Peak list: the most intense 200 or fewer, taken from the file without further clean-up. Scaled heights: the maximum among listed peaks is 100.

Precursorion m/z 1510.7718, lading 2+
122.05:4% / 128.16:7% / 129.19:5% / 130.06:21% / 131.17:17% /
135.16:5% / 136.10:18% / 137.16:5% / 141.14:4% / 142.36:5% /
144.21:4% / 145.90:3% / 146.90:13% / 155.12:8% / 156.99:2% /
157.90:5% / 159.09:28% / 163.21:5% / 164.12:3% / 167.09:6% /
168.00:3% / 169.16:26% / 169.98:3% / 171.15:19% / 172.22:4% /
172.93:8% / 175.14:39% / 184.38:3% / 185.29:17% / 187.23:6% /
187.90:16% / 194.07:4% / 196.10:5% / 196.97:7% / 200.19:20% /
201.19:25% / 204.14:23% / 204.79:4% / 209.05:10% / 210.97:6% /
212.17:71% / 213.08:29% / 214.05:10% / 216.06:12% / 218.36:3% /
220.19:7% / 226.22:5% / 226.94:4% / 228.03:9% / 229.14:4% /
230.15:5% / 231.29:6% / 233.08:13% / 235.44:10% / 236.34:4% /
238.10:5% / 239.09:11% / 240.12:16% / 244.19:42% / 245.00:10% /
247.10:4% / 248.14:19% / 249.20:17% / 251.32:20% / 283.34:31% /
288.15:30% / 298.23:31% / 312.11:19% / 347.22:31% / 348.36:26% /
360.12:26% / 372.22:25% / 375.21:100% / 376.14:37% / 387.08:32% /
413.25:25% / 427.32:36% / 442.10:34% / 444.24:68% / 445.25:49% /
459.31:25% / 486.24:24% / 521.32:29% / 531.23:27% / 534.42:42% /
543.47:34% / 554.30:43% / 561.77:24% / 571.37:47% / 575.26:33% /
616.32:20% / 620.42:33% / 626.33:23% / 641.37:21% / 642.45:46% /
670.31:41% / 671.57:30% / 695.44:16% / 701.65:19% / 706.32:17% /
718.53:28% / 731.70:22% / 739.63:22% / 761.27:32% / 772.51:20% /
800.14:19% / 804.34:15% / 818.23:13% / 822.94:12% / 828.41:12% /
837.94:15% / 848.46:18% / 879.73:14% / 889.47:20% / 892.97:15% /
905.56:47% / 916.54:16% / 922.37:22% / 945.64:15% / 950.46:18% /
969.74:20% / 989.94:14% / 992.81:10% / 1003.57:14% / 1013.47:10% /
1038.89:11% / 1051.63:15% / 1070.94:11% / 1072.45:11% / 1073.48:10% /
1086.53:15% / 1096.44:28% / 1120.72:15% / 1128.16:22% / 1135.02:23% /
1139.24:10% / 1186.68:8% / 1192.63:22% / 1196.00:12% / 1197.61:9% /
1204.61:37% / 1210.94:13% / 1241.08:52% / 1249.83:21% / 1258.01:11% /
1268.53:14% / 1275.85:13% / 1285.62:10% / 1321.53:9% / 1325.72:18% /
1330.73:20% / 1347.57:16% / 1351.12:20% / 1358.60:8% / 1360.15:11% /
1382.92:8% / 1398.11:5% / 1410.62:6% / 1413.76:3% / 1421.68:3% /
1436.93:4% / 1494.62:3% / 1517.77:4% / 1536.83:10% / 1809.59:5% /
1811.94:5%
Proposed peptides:
#1 AEWGVPNYPVVPGHEIAGVVTEVGSEVTK, 0.90
Modified residues: none; Chemical formula: C137H210N34O43; Precursor mass error: -0.0 ppm; Explained intensity: 15%; Cleavages seen: 11 of 28; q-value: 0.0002; Source protein: NADP-dependent alcohol dehydrogenase C 1 (adhc1, P0CH36); Order not fixed by the main ion series: A1-E2, P6-H14, E15-I16, G18-T21, E22-V23, G24-E26, T28-K29
Identified fragments: b4 at 444.24; y12 at 1204.61; b5 at 543.47; y6 at 620.42; b3 at 387.08; y3 at 347.22; imm(W) at 159.09; b10-NH3 at 1096.44; b2 at 201.19; y1-NH3 at 130.06; a8 at 889.47; y2 at 248.14; imm(Y) at 136.10; y8 at 848.46; y13 at 1275.85; y12-H2O at 1186.68; y2-NH3 at 231.29; y2-H2O at 230.15; y15 at 1517.77

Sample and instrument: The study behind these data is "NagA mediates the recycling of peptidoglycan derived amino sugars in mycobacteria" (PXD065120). Organism(s): Mycolicibacterium smegmatis. The proteins were cleaved with trypsin. The mass spectrometer used for acquisition was Orbitrap Fusion. Fragment tolerance: 0.5 m/z.